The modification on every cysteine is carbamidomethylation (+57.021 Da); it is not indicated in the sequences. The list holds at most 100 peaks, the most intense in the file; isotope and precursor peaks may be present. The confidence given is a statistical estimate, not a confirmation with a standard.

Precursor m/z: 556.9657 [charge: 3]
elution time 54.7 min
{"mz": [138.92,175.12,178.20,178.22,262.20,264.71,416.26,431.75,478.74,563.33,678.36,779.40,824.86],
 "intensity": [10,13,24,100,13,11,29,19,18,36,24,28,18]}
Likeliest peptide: SPNHVK[GG]ITDFGLAR, probability 90%
Modified residues: a diglycine remnant of ubiquitin on K6
Chemical formula: C73H117N23O22
Precursor error: +0.5 ppm
Cleavages seen: 5 of 13
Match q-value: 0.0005
Neutral mass: 1667.875 Da
Annotated peaks: 563.33 is y5, 416.26 is y4, 779.40 is y7, 678.36 is y6, 175.12 is y1

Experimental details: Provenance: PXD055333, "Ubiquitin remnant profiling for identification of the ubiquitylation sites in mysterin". This sample is of Homo sapiens origin. Recorded for this sample: strain: HEK293T; material: cells; genotype: mysterin RING finger and RZ finger mutant (H4014N/H4509A) overexpression; extract: K-ε-GG ubiquitin remnant peptide enrichment. For digestion, trypsin was used. Spectra from Orbitrap Fusion Lumos, fragmentation method HCD.